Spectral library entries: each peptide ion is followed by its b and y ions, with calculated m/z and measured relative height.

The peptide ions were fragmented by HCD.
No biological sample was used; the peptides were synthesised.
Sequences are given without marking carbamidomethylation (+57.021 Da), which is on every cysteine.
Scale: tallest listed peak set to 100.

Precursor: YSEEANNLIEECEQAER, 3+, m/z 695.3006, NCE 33
(175.119,29.2%) "y1"
(251.103,8.0%) "b2"
(304.162,8.0%) "y2"
(375.199,16.4%) "y3"
(380.145,2.8%) "b3"
(396.669,2.3%) "y6++"
(503.257,17.5%) "y4"
(509.188,6.2%) "b4"
(632.300,23.1%) "y5"
(694.268,7.6%) "b6"
(792.331,29.4%) "y6"
(808.311,24.0%) "b7"
(921.373,48.8%) "y7"
(1050.416,100.0%) "y8"
(1163.500,35.1%) "y9"

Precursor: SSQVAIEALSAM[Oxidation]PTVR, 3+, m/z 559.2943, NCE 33
(175.071,7.4%) "b2"
(175.119,13.1%) "y1"
(236.648,5.8%) "y4++"
(274.187,2.9%) "y2"
(303.130,16.2%) "b3"
(310.165,7.4%) "y5++"
(345.684,1.5%) "y6++"
(375.235,8.5%) "y3"
(389.200,2.6%) "y7++"
(402.198,13.7%) "b4"
(445.742,1.0%) "y8++"
(472.288,100.0%) "y4"
(473.235,18.6%) "b5"
(586.320,12.3%) "b6"
(619.323,30.9%) "y5"
(687.376,1.3%) "y13++"
(690.360,31.8%) "y6"
(715.362,10.7%) "b7"
(777.392,68.0%) "y7"
(786.399,12.7%) "b8"
(890.476,18.4%) "y8"
(899.483,1.4%) "b9"
(961.514,13.6%) "y9"
(1090.556,7.5%) "y10"
(1274.677,0.7%) "y12"

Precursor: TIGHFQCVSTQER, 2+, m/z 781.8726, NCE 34
(175.119,100.0%) "y1"
(215.139,9.1%) "b2"
(272.160,6.4%) "b3"
(304.162,5.9%) "y2"
(409.219,15.6%) "b4"
(556.288,24.8%) "b5"
(630.296,16.5%) "b11++"
(694.817,23.4%) "b12++"

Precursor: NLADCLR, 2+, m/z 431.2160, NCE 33
(175.119,25.6%) "y1"
(228.134,10.5%) "b2"
(282.134,0.3%) "y4++"
(288.203,7.0%) "y2"
(299.171,2.9%) "b3"
(414.198,5.9%) "b4"
(448.234,40.2%) "y3"
(563.261,39.7%) "y4"
(634.298,100.0%) "y5"
(747.382,4.8%) "y6"

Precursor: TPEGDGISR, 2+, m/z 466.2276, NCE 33
(175.119,54.3%) "y1"
(199.108,8.6%) "b2"
(262.151,5.5%) "y2"
(328.150,4.0%) "b3"
(375.235,7.0%) "y3"
(432.257,5.0%) "y4"
(547.283,100.0%) "y5"

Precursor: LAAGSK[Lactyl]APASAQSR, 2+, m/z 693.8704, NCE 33
(175.119,19.4%) "y1"
(185.128,15.5%) "b2"
(256.166,4.2%) "b3"
(420.235,2.8%) "b9++"
(548.279,5.5%) "y5"
(619.316,4.1%) "y6"
(716.369,100.0%) "y7"
(787.406,45.0%) "y8"
(987.522,16.9%) "y9"
(1074.554,9.5%) "y10"
(1131.575,15.7%) "y11"
(1202.612,7.4%) "y12"

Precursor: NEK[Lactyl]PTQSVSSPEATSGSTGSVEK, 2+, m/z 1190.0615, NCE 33
(244.093,15.9%) "b2"
(444.209,100.0%) "b3"
(519.277,17.8%) "y5"
(620.325,19.1%) "y6"
(764.378,19.8%) "y8"
(851.411,25.0%) "y9"
(952.458,16.7%) "y10"
(1023.495,31.6%) "y11"
(1249.591,67.7%) "y13"
(1336.623,21.3%) "y14"
(1423.655,54.6%) "y15"
(1522.723,16.4%) "y16"
(1609.755,22.6%) "y17"
(1935.914,19.4%) "y20"

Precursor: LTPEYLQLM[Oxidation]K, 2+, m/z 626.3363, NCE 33
(147.113,23.8%) "y1"
(215.139,29.2%) "b2"
(294.148,25.8%) "y2"
(407.232,25.7%) "y3"
(519.270,100.0%) "y8++"
(535.291,22.2%) "y4"
(569.794,4.0%) "y9++"
(648.375,28.1%) "y5"
(811.438,75.6%) "y6"
(845.440,4.4%) "b7"
(940.481,47.7%) "y7"
(1037.534,48.0%) "y8"

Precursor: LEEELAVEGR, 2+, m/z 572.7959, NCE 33
(175.119,34.1%) "y1"
(232.140,1.1%) "y2"
(243.134,3.6%) "b2"
(361.183,1.8%) "y3"
(460.251,1.1%) "y4"
(531.289,2.4%) "y5"
(644.373,2.7%) "y6"
(773.415,1.6%) "y7"
(902.458,100.0%) "y8"
(1031.500,1.6%) "y9"

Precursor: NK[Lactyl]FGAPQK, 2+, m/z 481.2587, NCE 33
(147.113,28.0%) "y1"
(275.171,5.9%) "y2"
(315.166,48.3%) "b2"
(372.224,100.0%) "y3"
(424.237,3.4%) "y7++"
(443.261,14.7%) "y4"
(462.235,17.1%) "b3"
(500.283,38.7%) "y5"
(519.256,3.0%) "b4"
(590.293,4.4%) "b5"
(647.351,81.5%) "y6"
(847.467,5.9%) "y7"

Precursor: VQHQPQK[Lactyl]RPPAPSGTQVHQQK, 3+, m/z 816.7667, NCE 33
(228.134,6.5%) "b2"
(365.193,28.2%) "b3"
(403.230,5.6%) "y3"
(493.252,16.2%) "b4"
(540.289,5.6%) "y4"
(670.365,6.1%) "b11++"
(687.860,5.0%) "y13++"
(841.442,17.2%) "b15++"
(905.471,16.3%) "b16++"
(978.524,100.0%) "y17++"
(1109.570,8.6%) "y10"
(1111.083,13.4%) "y19++"
(1374.712,8.1%) "y13"

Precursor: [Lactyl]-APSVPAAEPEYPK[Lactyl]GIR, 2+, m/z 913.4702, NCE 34
(144.066,0.9%) "b1"
(175.119,4.2%) "y1"
(241.118,4.8%) "b2"
(288.203,0.6%) "y2"
(328.150,8.1%) "b3"
(345.224,2.2%) "y3"
(427.219,1.1%) "b4"
(516.280,2.0%) "y8++"
(642.393,8.6%) "y5"
(700.364,2.6%) "y12++"
(805.457,11.4%) "y6"
(934.499,1.6%) "y7"
(1031.552,58.7%) "y8"
(1160.595,9.5%) "y9"
(1231.632,9.8%) "y10"
(1302.669,5.1%) "y11"
(1399.722,100.0%) "y12"
(1498.790,1.0%) "y13"

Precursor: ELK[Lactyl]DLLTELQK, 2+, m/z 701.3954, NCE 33
(147.113,49.1%) "y1"
(243.134,10.2%) "b2"
(275.171,21.1%) "y2"
(388.255,37.2%) "y3"
(443.250,25.2%) "b3"
(517.298,24.4%) "y4"
(558.277,6.3%) "b4"
(580.332,10.8%) "y9++"
(618.346,71.2%) "y5"
(628.343,5.8%) "b10++"
(671.361,3.9%) "b5"
(731.430,67.9%) "y6"
(844.514,42.2%) "y7"
(885.493,5.6%) "b7"
(959.541,100.0%) "y8"
(1014.535,29.9%) "b8"
(1159.657,49.5%) "y9"

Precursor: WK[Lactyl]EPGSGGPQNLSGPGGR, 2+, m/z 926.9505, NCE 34
(175.119,5.8%) "y1"
(232.140,1.9%) "y2"
(289.162,1.8%) "y3"
(386.215,6.7%) "y4"
(387.203,31.8%) "b2"
(443.230,13.7%) "y9++"
(443.236,13.7%) "y5"
(491.757,2.5%) "y10++"
(516.245,25.1%) "b3"
(530.268,17.2%) "y6"
(643.352,6.4%) "y7"
(669.331,29.4%) "y15++"
(757.395,6.3%) "y8"
(885.454,2.3%) "y9"
(982.506,12.2%) "y10"
(1039.528,9.6%) "y11"
(1096.549,14.2%) "y12"
(1183.581,4.4%) "y13"
(1240.603,10.3%) "y14"
(1337.656,100.0%) "y15"
(1466.698,25.4%) "y16"
(1467.686,15.8%) "b14"
(1666.814,1.9%) "y17"